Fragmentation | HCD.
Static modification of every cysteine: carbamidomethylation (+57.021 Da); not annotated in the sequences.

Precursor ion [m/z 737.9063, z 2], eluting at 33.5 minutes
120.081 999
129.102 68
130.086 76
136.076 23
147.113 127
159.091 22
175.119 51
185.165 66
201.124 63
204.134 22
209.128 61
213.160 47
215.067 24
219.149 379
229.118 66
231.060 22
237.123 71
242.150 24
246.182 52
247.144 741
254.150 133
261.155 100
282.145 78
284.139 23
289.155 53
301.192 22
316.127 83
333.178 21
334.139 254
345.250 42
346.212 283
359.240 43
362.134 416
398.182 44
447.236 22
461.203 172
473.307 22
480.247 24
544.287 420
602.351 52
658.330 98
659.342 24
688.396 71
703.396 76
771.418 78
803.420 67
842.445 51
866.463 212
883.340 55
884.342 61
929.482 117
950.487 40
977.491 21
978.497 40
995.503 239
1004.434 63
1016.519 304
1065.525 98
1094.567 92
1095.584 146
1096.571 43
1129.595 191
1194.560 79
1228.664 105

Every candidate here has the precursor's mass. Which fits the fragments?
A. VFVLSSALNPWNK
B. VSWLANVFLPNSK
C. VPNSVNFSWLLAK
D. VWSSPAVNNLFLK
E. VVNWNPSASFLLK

Best fit: A

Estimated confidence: 0.99
Assignments: 120.081 = imm. F; 129.102 = y1-H2O; 130.086 = y1-NH3; 147.113 = y1; 159.091 = imm. W; 185.165 = internal-VL-CO; 201.124 = internal-LS; 213.160 = internal-VL; 219.149 = a2; 247.144 = b2; 261.155 = y2; 284.139 = internal-PW; 346.212 = b3; 398.182 = internal-NPW; 447.236 = y3; 544.287 = y4; 658.330 = y5; 771.418 = y6; 842.445 = y7; 929.482 = y8; 1016.519 = y9; 1129.595 = y10; 1228.664 = y11